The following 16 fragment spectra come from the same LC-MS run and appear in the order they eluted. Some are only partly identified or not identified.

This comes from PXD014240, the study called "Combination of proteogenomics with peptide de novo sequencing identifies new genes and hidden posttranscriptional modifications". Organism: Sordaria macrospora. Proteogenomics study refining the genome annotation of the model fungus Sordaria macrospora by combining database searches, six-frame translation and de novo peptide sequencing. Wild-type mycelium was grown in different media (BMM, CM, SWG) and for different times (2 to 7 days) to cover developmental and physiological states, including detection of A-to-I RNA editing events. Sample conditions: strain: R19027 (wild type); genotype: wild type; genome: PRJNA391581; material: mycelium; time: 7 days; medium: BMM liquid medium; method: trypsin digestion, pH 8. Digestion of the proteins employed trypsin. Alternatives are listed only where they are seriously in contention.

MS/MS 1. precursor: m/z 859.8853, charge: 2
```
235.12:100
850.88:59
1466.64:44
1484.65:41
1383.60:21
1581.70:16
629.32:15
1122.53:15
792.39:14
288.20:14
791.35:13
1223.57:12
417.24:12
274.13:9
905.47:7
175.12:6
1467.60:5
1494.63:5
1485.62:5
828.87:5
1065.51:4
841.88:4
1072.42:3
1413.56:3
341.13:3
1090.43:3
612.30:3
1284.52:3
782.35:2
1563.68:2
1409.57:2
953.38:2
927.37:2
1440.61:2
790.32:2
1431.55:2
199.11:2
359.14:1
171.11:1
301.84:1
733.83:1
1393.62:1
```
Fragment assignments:
175.12,y1 +R
288.20,y2 +I
417.24,y3 +E
629.32,y5 +PD
792.39,y6 +Y
905.47,y7 +I
1065.51,y8 +C(cam)
1122.53,y9 +G
1223.57,y10 +T
1383.60,y11 +C(cam)
1484.65,y12 +T
1581.70,y13 +P
791.35,y13++
235.12,b2 +HP
927.37,b8
1431.55,b12
1466.64,y12-H2O
733.83,y12-H2O++
1563.68,y13-H2O
782.35,y13-H2O++
1072.42,b9-H2O
1284.52,b11-H2O
1413.56,b12-H2O
850.88,p-H2O++
171.11,int. PT-CO
199.11,int. PT
341.13,int. PTC(cam)-H2O
359.14,int. PTC(cam)
Possible identities:
1. HPTC(cam)TGC(cam)IYPDEIR, very high, 99%
Elemental formula: C72H111N21O24S2 | Precursor error: +0.5 ppm | Explained intensity: 90% | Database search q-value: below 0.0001 | Cleavage: one end was not made by the enzyme

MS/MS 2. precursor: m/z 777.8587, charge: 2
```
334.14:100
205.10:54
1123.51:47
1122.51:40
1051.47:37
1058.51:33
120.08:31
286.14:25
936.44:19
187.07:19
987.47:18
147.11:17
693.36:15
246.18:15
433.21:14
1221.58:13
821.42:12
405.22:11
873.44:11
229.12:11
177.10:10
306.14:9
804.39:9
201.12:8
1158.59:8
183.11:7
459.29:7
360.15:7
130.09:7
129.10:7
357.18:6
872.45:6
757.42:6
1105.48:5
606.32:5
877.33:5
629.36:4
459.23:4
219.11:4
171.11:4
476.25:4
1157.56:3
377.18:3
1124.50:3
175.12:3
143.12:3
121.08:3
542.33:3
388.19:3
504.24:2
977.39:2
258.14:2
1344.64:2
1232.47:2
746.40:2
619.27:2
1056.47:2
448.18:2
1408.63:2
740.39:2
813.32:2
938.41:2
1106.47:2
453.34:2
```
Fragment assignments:
147.11,y1 +K
246.18,y2 +V
459.29,y4 +NV
606.32,y5 +M(ox)
693.36,y6 +S
821.42,y7 +Q
936.44,y8 +D
1051.47,y9 +D
1122.51,y10 +A
1221.58,y11 +V
205.10,b2 +FG
334.14,b3 +E
433.21,b4 +V
504.24,b5 +A
619.27,b6 +D
129.10,y1-H2O
130.09,y1-NH3
542.33,y5-CH4SO
629.36,y6-CH4SO
757.42,y7-CH4SO
804.39,y7-NH3
987.47,y9-CH4SO
1058.51,y10-CH4SO
1105.48,y10-NH3
177.10,a2
306.14,a3
476.25,a5
143.12,int. VA-CO
171.11,int. VA
187.07,int. GE
201.12,int. EV-CO
229.12,int. EV
286.14,int. GEV
357.18,int. GEVA
448.18,int. SM(ox)NV
1123.51,y10 iso1
Possible identities:
1. FGEVADDQSM(ox)NVVK, very high, 99%
Elemental formula: C65H103N17O25S | Precursor error: -0.2 ppm | Explained intensity: 81% | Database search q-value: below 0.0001 | Cleavage: one end was not made by the enzyme

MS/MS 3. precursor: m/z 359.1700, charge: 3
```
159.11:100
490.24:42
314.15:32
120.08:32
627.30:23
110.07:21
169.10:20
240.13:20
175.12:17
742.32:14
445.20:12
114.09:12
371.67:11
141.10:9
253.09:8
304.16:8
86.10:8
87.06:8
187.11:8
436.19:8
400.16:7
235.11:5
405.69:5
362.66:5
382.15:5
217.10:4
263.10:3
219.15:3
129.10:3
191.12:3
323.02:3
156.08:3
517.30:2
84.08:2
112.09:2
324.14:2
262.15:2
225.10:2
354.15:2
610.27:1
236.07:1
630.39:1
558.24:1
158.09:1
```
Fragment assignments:
175.12,y1 +R
304.16,y2 +E
490.24,y3 +W
627.30,y4 +H
314.15,y4++
742.32,y5 +D
371.67,y5++
445.20,y6++ +F
187.11,b2 +SV
158.09,y1-NH3
610.27,y4-NH3
362.66,y5-H2O++
436.19,y6-H2O++
169.10,b2-H2O
159.11,a2
225.10,int. DH-CO
235.11,int. FD-CO
253.09,int. DH
263.10,int. FD
324.14,int. HW
400.16,int. FDH
110.07,immonium H
112.09,immonium R-NH3
120.08,immonium F
Possible identities:
1. SVFDHWER, very high, 99%
Elemental formula: C49H66N14O14 | Precursor error: -0.1 ppm | Explained intensity: 80% | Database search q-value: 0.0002 | Cleavage: one end was not made by the enzyme

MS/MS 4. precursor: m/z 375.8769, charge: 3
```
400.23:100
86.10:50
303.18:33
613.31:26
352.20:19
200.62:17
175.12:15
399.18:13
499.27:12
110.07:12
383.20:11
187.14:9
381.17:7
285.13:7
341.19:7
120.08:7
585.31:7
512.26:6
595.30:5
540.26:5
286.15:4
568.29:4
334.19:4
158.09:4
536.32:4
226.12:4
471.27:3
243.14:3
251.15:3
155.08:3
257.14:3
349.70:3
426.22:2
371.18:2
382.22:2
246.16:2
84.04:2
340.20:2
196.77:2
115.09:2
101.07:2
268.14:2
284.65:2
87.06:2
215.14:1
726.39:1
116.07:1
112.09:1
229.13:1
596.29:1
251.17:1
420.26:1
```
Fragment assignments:
175.12,y1 +R
246.16,y2 +A
303.18,y3 +G
400.23,y4 +P
200.62,y4++
215.14,b2 +TI
352.20,b3 +H
499.27,b4 +F
613.31,b5 +N
726.39,b6 +L
158.09,y1-NH3
229.13,y2-NH3
286.15,y3-NH3
382.22,y4-H2O
383.20,y4-NH3
334.19,b3-H2O
595.30,b5-H2O
596.29,b5-NH3
187.14,a2
471.27,a4
585.31,a5
155.08,int. PG
226.12,int. PGA
251.15,int. IH
257.14,int. HF-CO
285.13,int. HF
399.18,int. HFN
512.26,int. IHFN
86.10,immonium L/I
87.06,immonium N
110.07,immonium H
112.09,immonium R-NH3
120.08,immonium F
Possible identities:
1. TIHFNLPGAR, very high, 99%
Elemental formula: C51H80N16O13 | Precursor error: -0.2 ppm | Explained intensity: 88% | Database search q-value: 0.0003

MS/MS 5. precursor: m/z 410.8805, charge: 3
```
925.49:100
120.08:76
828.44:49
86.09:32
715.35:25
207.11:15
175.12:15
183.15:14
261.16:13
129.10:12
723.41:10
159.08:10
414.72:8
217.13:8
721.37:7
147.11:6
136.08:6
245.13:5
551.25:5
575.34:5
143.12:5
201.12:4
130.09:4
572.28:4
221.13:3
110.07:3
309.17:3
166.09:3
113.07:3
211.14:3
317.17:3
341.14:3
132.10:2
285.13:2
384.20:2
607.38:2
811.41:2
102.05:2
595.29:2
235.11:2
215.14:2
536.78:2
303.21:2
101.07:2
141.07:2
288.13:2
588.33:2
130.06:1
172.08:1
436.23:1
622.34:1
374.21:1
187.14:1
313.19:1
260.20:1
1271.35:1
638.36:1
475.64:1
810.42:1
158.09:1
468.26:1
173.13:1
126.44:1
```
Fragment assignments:
175.12,y1 +R
303.21,y2 +K
715.35,y5 +D(-h2o)EW
828.44,y6 +L
414.72,y6++
925.49,y7 +P
309.17,y7+++
536.78,y8++ +F
159.08,b2 +AS
158.09,y1-NH3
810.42,y6-H2O
811.41,y6-NH3
141.07,b2-H2O
288.13,b3-H2O
595.29,b6-H2O
183.15,int. PL-CO
207.11,int. SF-CO
211.14,int. PL
217.13,int. FP-CO
235.11,int. SF
245.13,int. FP
86.09,immonium L/I
102.05,immonium E
120.08,immonium F
Possible identities:
1. ASFPLD(-h2o)EWKR, high, 85%
2. another sequence or form, very low, 15%
Elemental formula: C58H83N15O15 | Precursor error: +0.3 ppm | Explained intensity: 75% | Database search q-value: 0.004

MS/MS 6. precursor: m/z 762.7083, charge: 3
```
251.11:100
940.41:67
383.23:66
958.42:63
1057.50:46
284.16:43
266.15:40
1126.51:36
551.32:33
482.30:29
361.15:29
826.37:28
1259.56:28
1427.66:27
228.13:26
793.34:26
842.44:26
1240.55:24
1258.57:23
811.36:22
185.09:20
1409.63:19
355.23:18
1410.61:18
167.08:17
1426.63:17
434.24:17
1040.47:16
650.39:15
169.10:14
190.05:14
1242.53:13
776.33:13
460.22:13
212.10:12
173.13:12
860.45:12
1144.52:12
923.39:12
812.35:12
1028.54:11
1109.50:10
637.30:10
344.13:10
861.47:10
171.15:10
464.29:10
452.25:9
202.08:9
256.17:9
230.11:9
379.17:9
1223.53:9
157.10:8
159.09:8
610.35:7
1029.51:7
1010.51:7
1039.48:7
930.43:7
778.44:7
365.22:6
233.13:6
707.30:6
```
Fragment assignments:
251.11,y2 +TM
379.17,y3 +Q
860.45,y8
1028.54,y10 +PA
637.30,b5
811.36,b7 +SS
958.42,b8 +F
1057.50,b9 +V
1144.52,b10 +S
1258.57,b11 +N
1426.63,b13 +PA
361.15,y3-H2O
460.22,y4-H2O
842.44,y8-H2O
707.30,b6-NH3
793.34,b7-H2O
940.41,b8-H2O
1039.48,b9-H2O
1040.47,b9-NH3
1126.51,b10-H2O
1240.55,b11-H2O
1409.63,b13-NH3
930.43,a8
157.10,int. PS-CO
167.08,int. PS-H2O
169.10,int. PA
185.09,int. PS
202.08,int. SN
212.10,int. NP
228.13,int. VQ
230.11,int. QT
266.15,int. PAP
284.16,int. PSV
383.23,int. PSVV
452.25,int. PAPSV
482.30,int. PSVVV
551.32,int. PAPSVV
610.35,int. PSVVVQ
Possible identities:
1. QLHEESSFVSNPAPSVVVQTM, high, 90%
Elemental formula: C99H156N26O34S | Precursor error: +1.4 ppm | Explained intensity: 74% | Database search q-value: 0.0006 | Cleavage: one end was not made by the enzyme

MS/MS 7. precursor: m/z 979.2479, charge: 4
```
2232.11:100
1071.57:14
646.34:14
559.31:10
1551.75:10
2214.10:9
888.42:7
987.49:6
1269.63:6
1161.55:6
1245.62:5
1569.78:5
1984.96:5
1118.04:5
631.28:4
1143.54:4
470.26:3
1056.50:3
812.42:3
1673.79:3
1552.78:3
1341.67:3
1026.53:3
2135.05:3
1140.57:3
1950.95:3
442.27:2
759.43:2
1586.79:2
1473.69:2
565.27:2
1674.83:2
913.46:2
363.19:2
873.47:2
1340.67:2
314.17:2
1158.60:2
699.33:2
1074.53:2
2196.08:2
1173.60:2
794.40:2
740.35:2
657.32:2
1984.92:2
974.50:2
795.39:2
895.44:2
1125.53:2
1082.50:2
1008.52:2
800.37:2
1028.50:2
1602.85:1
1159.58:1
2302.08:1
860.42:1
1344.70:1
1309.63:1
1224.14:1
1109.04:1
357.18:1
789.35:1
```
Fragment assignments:
363.19,y3 +DTK
559.31,y5 +PV
646.34,y6 +S
759.43,y7 +I
873.47,y8 +N
974.50,y9 +T
1071.57,y10 +P
1158.60,y11 +S
1245.62,y12 +S
1344.70,y13 +V
1950.95,y19
2135.05,y21 +PS
2232.11,y22 +P
314.17,b3 +LEA
470.26,b5 +GV
699.33,b7 +N(deam)N
812.42,b8 +L
913.46,b9 +T
1140.57,b11 +LN
1269.63,b12 +E
1340.67,b13 +A
1569.78,b15 +QT
2214.10,y22-H2O
794.40,b8-H2O
795.39,b8-NH3
1008.52,b10-H2O
442.27,a5
357.18,int. LNE
631.28,int. PPSPHD
1341.67,b13 iso1
Possible identities:
1. LEAGVN(deam)NLTLNEAQTLPPSPHDTGVVSSPTNISPVDTK, low, 55%
2. LEAGVNN(deam)LTLNEAQTLPPSPHDTGVVSSPTNISPVDTK, low, 40%
The fragments leave the site open.

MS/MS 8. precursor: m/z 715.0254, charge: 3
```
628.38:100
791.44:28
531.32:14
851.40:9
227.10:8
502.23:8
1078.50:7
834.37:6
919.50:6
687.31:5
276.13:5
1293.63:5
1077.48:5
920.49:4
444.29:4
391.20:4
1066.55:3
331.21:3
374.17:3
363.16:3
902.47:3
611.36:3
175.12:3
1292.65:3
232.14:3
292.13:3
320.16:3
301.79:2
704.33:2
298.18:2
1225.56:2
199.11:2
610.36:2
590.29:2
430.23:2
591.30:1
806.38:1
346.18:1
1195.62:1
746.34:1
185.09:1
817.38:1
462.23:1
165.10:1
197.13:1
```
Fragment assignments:
175.12,y1 +R
232.14,y2 +G
331.21,y3 +V
444.29,y4 +I
531.32,y5 +S
628.38,y6 +P
791.44,y7 +Y
919.50,y8 +Q
1066.55,y9 +F
1195.62,y10 +E
1292.65,y11 +P
320.16,b3 +VGY
391.20,b4 +A
462.23,b5 +A
590.29,b6 +Q
704.33,b7 +N
851.40,b8 +F
1077.48,b10 +PE
610.36,y6-H2O
611.36,y6-NH3
902.47,y8-NH3
687.31,b7-NH3
834.37,b8-NH3
185.09,int. PS
199.11,int. PE-CO
227.10,int. PE
276.13,int. FQ
292.13,int. QY
298.18,int. PSI
363.16,int. GYAA
374.17,int. FPE
502.23,int. PEFQ
Possible identities:
1. VGYAAQNFPEFQYPSIVGR, very high, 99%
Elemental formula: C100H143N25O28 | Precursor error: +0.4 ppm | Explained intensity: 89% | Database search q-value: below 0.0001

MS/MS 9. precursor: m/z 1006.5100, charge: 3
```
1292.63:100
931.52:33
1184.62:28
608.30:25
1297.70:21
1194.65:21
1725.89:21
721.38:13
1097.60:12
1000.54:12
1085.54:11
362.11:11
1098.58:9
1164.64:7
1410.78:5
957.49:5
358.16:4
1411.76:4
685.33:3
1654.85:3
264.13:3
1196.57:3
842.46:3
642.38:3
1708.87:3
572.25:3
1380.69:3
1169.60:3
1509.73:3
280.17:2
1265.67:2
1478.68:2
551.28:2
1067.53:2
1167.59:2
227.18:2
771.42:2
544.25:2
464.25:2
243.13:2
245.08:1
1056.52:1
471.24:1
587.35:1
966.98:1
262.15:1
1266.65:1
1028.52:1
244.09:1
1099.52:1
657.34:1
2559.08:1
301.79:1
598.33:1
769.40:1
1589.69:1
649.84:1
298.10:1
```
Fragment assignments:
262.15,y2 +SR
464.25,y4 +TT
551.28,y5 +S
608.30,y6 +G
721.38,y7 +I
931.52,y9 +PI
1292.63,y12 +PPS(ph)
1478.68,y14 +DA
966.98,y18++
642.38,b6
771.42,b7 +E
842.46,b8 +A
957.49,b9 +D
1085.54,b10 +Q
1184.62,b11 +V
1297.70,b12 +L
1410.78,b13 +I
1654.85,b15 +ED
1725.89,b16 +A
1000.54,y10-H3PO4
1097.60,y11-H3PO4
1194.65,y12-H3PO4
1265.67,y13-H3PO4
1380.69,y14-H3PO4
1509.73,y15-H3PO4
1067.53,b10-H2O
1167.59,b11-NH3
1708.87,b16-NH3
227.18,int. LI
243.13,int. LE
244.09,int. DQ
245.08,int. ED
358.16,int. IED
362.11,int. PPS(ph)
471.24,int. LIED
572.25,int. PPS(ph)PI
685.33,int. PPS(ph)PII
Possible identities:
1. KLETGLEADQVLIEDAPPS(ph)PIIGSTTSR, very high, 99%
Elemental formula: C127H214N33O49P | Precursor error: +2.5 ppm | Explained intensity: 88% | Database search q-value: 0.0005

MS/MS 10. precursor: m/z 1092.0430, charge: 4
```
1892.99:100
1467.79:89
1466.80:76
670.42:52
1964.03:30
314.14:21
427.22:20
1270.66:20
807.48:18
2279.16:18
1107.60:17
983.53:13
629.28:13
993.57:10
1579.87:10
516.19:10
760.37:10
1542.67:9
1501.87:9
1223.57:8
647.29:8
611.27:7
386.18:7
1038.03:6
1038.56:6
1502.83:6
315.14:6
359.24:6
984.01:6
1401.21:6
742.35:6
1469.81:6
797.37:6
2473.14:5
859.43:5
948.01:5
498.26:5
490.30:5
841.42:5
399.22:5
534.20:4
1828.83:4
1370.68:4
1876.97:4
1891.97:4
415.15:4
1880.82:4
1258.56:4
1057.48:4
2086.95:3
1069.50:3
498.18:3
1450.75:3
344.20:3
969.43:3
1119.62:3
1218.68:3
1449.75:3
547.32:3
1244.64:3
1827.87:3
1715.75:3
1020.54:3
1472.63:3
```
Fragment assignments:
359.24,y3 +LAR
670.42,y6 +PTI
807.48,y7 +H
993.57,y8 +W
1107.60,y9 +N
1270.66,y10 +Y
1466.80,y12 +PV
1579.87,y13 +L
1892.99,y16 +PSE
1964.03,y17 +A
534.20,b5
647.29,b6 +I
760.37,b7 +L
859.43,b8 +V
1827.87,b18
2086.95,b21 +STA
1449.75,y12-NH3
1038.03,y18-NH3++
415.15,b4-H2O
516.19,b5-H2O
629.28,b6-H2O
742.35,b7-H2O
841.42,b8-H2O
314.14,int. PSE
315.14,int. WQ
386.18,int. AWQ
427.22,int. PSEL
797.37,int. PVYNWH
1450.75,y12-NH3 iso1
Possible identities:
1. SDTETILVATSDHETGGLSTAWQAPSELPVYNWHPTILAR isolated at M+1, high, 85%
2. another sequence or form, very low, 15%
Elemental formula: C194H295N51O64 | Explained intensity: 64%

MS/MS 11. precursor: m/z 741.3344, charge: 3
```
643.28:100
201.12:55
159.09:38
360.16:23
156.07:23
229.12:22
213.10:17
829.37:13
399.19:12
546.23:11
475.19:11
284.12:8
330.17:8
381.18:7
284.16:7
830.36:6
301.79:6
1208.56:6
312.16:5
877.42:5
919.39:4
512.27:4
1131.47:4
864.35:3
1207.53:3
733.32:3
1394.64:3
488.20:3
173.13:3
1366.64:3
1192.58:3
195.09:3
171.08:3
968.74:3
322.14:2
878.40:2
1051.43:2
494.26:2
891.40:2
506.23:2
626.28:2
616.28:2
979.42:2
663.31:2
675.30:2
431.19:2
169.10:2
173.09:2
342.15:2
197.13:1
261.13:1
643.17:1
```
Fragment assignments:
213.10,y2 +GH
360.16,y3 +F
475.19,y4 +D
546.23,y5 +A
643.28,y6 +P
322.14,y6++
829.37,y7 +W
229.12,b2 +DL
330.17,b3 +T
195.09,y2-H2O
342.15,y3-H2O
312.16,b3-H2O
399.19,b4-H2O
512.27,b5-H2O
830.36,b14-NH3++
201.12,a2
169.10,int. PA
284.12,int. PAD
159.09,immonium W
Possible identities:
1. DLTSLMTDSKDWWPADFGH, very high, 99%
Elemental formula: C100H140N24O32S | Precursor error: +1.2 ppm | Explained intensity: 74% | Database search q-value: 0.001 | Cleavage: one end was not made by the enzyme

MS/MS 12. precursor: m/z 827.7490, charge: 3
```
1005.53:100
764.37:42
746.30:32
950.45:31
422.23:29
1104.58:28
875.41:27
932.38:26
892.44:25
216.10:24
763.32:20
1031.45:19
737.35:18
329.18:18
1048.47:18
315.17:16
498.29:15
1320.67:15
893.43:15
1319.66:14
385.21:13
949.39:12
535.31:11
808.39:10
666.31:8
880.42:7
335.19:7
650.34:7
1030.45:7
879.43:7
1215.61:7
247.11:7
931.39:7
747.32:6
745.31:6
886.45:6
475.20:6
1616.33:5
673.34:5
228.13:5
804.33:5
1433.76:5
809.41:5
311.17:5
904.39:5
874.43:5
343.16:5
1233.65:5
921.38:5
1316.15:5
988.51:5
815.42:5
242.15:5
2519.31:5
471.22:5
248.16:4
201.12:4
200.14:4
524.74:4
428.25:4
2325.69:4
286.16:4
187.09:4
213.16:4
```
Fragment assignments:
248.16,y2 +TK
335.19,y3 +S
422.23,y4 +S
535.31,y5 +I
650.34,y6 +D
764.37,y7 +N
892.44,y8 +Q
1005.53,y9 +I
1104.58,y10 +V
1319.66,y12 +SQ
763.32,b6
949.39,b7 +W
1048.47,b8 +V
874.43,y8-H2O
875.41,y8-NH3
988.51,y9-NH3
1215.61,y11-NH3
745.31,b6-H2O
746.30,b6-NH3
931.39,b7-H2O
932.38,b7-NH3
1030.45,b8-H2O
1031.45,b8-NH3
200.14,int. NI-CO
201.12,int. IS
213.16,int. VI
216.10,int. SQ
228.13,int. NI
242.15,int. IQ
286.16,int. WV
311.17,int. ISQ-H2O
315.17,int. SQV
329.18,int. ISQ
343.16,int. DNI
428.25,int. VISQ
471.22,int. IQND
1320.67,y12 iso1
Possible identities:
1. QYEDNIWVISQVIQNDISSTK isolated at M+1, very high, 98%
Elemental formula: C109H170N28O38 | Explained intensity: 73% | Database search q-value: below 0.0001

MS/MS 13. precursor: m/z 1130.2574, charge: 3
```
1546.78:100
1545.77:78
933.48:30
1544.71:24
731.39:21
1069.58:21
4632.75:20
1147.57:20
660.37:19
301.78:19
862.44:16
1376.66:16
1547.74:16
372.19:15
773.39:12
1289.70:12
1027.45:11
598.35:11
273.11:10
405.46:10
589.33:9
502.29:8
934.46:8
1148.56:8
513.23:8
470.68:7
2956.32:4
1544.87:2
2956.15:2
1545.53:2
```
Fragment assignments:
502.29,y5
589.33,y6 +S
660.37,y7 +A
731.39,y8 +A
862.44,y9 +M
933.48,y10 +A
1147.57,y12 +DV
1376.66,y15 +GTA
273.11,b3 +ASN
372.19,b4 +V
598.35,b6 +LL
1069.58,b11
1546.78,b16
513.23,int. PAGTAD
Possible identities:
1. ASNVLLGTEAIFAN(deam)GSLLAPAGTADVAMAASAANVK isolated at M+1, moderate, 70%
2. ASNVLLGTEAIFANGSLLAPAGTADVAMAASAANVK isolated at M+2, very low, 20%
Either deamidation, or the instrument picked a heavier isotope.

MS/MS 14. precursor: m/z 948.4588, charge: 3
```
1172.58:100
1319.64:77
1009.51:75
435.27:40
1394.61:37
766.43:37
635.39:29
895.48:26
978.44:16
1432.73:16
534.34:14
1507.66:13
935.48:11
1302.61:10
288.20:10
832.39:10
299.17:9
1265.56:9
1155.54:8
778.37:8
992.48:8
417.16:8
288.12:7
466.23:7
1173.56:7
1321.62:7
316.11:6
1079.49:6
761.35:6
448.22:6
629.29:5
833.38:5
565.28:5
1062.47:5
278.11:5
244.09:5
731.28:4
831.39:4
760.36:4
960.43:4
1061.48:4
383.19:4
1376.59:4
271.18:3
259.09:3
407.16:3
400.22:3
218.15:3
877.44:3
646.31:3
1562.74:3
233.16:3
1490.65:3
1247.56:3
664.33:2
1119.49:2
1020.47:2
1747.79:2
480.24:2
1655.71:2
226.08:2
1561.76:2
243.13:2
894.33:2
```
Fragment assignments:
288.20,y2 +LR
435.27,y3 +F
534.34,y4 +V
635.39,y5 +T
299.17,b3 +QGI
400.22,b4 +T
664.33,b6 +TY
778.37,b7 +N
978.44,b9 +AE
1079.49,b10 +T
1265.56,b12 +GE
1394.61,b13 +E
1507.66,b14 +L
383.19,b4-NH3
646.31,b6-H2O
760.36,b7-H2O
761.35,b7-NH3
831.39,b8-H2O
832.39,b8-NH3
960.43,b9-H2O
1061.48,b10-H2O
1062.47,b10-NH3
1119.49,b11-NH3
1247.56,b12-H2O
1376.59,b13-H2O
1490.65,b14-NH3
271.18,a3
288.12,int. ETG
316.11,int. GEE
407.16,int. YNE
417.16,int. ETGE
Possible identities:
1. QGITTYNAETGEELFYNEM(ox)TVFLR isolated at M+1, low, 50%
2. QGITTYNAETGEELYFNEM(ox)TVFLR isolated at M+1, very low, 30%
3. QGITTYNAETGEELFYN(deam)EM(ox)TVFLR, very low, 5%

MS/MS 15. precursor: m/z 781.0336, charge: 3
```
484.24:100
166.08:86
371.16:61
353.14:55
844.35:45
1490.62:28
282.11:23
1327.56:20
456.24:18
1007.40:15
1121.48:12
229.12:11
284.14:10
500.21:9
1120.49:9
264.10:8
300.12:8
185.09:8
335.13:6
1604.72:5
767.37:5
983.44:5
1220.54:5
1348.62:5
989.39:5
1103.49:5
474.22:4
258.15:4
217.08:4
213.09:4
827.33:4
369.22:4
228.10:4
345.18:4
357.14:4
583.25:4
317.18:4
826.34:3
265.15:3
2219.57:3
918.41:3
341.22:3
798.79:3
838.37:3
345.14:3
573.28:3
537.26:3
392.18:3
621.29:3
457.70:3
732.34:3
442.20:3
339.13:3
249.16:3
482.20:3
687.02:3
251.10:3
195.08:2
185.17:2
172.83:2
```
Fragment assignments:
265.15,y2 +VF
213.09,b2 +DP
300.12,b3 +S
371.16,b4 +A
484.24,b5 +I
767.37,b7 +PW
983.44,b9 +SE
1327.56,b13
1490.62,b14 +Y
621.29,y6-H2O
195.08,b2-H2O
282.11,b3-H2O
353.14,b4-H2O
185.09,a2
456.24,a5
217.08,int. SE
229.12,int. VE
258.15,int. TGV
284.14,int. PW
345.14,int. TGAD
392.18,int. DYI
500.21,int. PWSE
Possible identities:
1. DPSAIPWSETGADYIVESTGVF, high, 90%
Elemental formula: C106H153N23O37 | Precursor error: -0.3 ppm | Explained intensity: 58% | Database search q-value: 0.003 | Cleavage: one end was not made by the enzyme

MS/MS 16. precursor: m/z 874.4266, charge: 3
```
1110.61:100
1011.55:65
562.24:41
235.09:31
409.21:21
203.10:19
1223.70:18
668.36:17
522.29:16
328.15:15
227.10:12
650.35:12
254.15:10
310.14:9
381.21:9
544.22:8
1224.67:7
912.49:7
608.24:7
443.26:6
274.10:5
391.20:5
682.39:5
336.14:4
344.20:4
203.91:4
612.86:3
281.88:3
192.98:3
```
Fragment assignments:
235.09,y2 +TD
336.14,y3 +T
562.24,y5 +PE
227.10,b2 +EP
668.36,b6
912.49,b8 +PF
1011.55,b9 +V
1110.61,b10 +V
1223.70,b11 +L
544.22,y5-H2O
409.21,b4-H2O
522.29,b5-H2O
650.35,b6-H2O
203.10,int. TT
310.14,int. PET-H2O
328.15,int. PET
344.20,int. PFV
Possible identities:
1. EPSILQPFVVLASAYGSGNEPETTD, high, 90%
Elemental formula: C116H177N27O42 | Precursor error: +1.3 ppm | Explained intensity: 86% | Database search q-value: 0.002 | Cleavage: one end was not made by the enzyme